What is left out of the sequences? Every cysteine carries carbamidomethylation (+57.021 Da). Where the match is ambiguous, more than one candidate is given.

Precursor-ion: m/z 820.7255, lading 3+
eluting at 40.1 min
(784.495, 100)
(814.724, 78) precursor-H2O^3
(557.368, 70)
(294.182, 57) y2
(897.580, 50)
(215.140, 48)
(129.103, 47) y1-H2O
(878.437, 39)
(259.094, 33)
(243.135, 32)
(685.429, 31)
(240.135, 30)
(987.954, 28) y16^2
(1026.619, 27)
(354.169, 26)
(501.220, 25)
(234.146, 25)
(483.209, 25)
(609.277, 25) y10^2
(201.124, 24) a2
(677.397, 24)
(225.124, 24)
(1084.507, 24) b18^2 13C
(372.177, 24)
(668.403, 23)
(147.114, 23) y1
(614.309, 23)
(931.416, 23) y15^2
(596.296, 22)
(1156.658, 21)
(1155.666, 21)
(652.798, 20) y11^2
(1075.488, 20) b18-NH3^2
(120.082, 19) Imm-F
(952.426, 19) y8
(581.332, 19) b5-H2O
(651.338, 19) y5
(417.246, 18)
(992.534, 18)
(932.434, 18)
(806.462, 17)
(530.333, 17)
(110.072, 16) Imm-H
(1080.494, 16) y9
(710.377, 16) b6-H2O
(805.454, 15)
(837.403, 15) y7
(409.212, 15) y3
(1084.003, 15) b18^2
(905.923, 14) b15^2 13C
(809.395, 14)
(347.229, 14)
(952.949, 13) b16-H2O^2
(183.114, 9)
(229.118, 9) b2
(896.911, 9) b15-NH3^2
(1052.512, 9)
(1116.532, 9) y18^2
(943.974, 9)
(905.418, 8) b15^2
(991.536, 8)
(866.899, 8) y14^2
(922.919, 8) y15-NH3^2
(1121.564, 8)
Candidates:
1) VEEKIEWLESHQDADIEDFK (prob. 99%)
PTMs: none | Monoisotopic mass: 2459.1492 Da | Mass error: +2.2 ppm | Bond coverage: 13 of 19 | Source protein: Endoplasmic reticulum chaperone BiP (HSPA5, P11021) | Residues: 598-617 | Residues the ladder does not order: V1-E2, E3-K4, W7-E9, A14-D15, I16-E17

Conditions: Source species: Homo sapiens. Peptide fragmentation: HCD.